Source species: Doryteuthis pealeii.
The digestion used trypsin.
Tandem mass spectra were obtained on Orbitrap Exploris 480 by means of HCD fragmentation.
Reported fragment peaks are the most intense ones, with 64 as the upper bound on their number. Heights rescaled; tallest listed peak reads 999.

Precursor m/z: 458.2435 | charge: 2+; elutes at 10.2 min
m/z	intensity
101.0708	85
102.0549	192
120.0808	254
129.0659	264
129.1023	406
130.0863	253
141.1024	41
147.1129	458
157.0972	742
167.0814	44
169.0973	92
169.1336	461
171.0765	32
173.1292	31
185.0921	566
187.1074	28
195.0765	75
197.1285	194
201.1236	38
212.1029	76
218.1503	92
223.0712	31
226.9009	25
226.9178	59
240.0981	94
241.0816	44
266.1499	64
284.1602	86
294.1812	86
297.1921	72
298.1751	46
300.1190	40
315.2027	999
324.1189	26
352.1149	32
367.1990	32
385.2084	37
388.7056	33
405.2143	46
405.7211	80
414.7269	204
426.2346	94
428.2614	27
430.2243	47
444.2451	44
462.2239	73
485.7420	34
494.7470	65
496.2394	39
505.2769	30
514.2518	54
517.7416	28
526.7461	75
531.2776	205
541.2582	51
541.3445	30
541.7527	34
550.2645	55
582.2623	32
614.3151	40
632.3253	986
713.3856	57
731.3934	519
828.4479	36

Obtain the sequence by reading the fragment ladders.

The precursor ion (m/z 458.2435, charge 2+) has a neutral mass of 914.472 Da.

The y series is read from the C-terminus and starts from water plus a proton (19.018):
y1 147.1129: +128.0951 = K
y2 218.1503: +71.0374 = A
y3 315.2027: +97.0524 = P
y4 444.2451: +129.0424 = E
y5 531.2776: +87.0325 = S
y6 632.3253: +101.0477 = T
y7 731.3934: +99.0681 = V
y8 828.4479: +97.0545 = P
What remains between the final y ion and the whole peptide (MH+)? 87.03 = S

With a proton (1.007) as the starting point, the b ladder from the N-terminus reads:
b2 185.0921: +184.0848 = a gap that may be P + S (this step gives no order)
b3 284.1602: +99.0681 = V
b4 385.2084: +101.0482 = T

The matched peptide is SPVTSEPAK, calculated mass 914.471 Da.

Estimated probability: 99%
Peak annotations: {"imm(E)": 102.0549, "y1-H2O": 129.1023, "y1-NH3": 130.0863, "int PA-CO": 141.1024, "y1": 147.1129, "a2": 157.0972, "b2-H2O": 167.0814, "int PA": 169.0973, "int PV-CO": 169.1336, "b2": 185.0921, "int PV": 197.1285, "y2-NH3": 201.1236, "y2": 218.1503, "b3-H2O": 266.1499, "b3": 284.1602, "y3-H2O": 297.1921, "y3-NH3": 298.1751, "y3": 315.2027, "b4-H2O": 367.1990, "b4": 385.2084, "y8-H2O++": 405.7211, "y8++": 414.7269, "y4-H2O": 426.2346, "y4": 444.2451, "y5-NH3": 514.2518, "y5": 531.2776, "y6-H2O": 614.3151, "y6": 632.3253, "y7-H2O": 713.3856, "y7": 731.3934, "y8": 828.4479}